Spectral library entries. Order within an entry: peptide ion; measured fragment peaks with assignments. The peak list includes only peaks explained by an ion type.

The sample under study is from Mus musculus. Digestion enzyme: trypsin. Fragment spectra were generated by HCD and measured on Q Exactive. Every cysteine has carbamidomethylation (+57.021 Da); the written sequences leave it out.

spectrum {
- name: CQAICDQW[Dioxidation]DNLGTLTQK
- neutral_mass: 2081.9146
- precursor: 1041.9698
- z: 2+
• 1794.829/9 [y15]
• 1723.786/14 [y14]
• 1610.727/51 [y13]
• 1593.658/9 [y13-NH3]
• 1335.658/8 [y11]
• 1207.592/11 [y10]
• 989.523/37 [y9]
• 874.507/13 [y8]
• 647.374/46 [y6]
• 489.301/7 [y4]
• 473.217/14 [b4]
• 445.224/9 [a4]
• 376.219/30 [y3]
• 360.132/100 [b3]
• 289.095/57 [b2]
• 272.067/8 [b2-NH3]
}
Confidence: very likely

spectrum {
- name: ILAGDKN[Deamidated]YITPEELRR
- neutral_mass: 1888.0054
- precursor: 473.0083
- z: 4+
• 831.922/3 [y14^2]
• 799.436/6 [y6]
• 796.402/12 [y13^2]
• 782.411/3 [y6-NH3]
• 767.898/3 [y12^2]
• 710.379/7 [y11^2]
• 646.333/27 [y10^2]
• 592.647/36 [y15^3]
• 588.820/27 [y9^2]
• 554.953/100 [y14^3]
• 531.274/18 [y13^3]
• 512.269/5 [y12^3]
• 507.290/9 [y8^2]
• 450.748/12 [y7^2]
• 400.224/15 [y6^2]
• 391.712/3 [y6-NH3^2]
• 372.186/1 [internal-AGDK]
• 287.176/4 [y4^2]
• 244.128/3 [internal-DK]
• 227.175/13 [b2]
• 222.654/3 [y3^2]
• 199.180/39 [a2]
• 185.128/4 [internal-LA]
• 175.119/8 [y1]
• 157.134/5 [internal-LA-CO]
• 136.075/3 [imm(Y)]
}
Confidence: very likely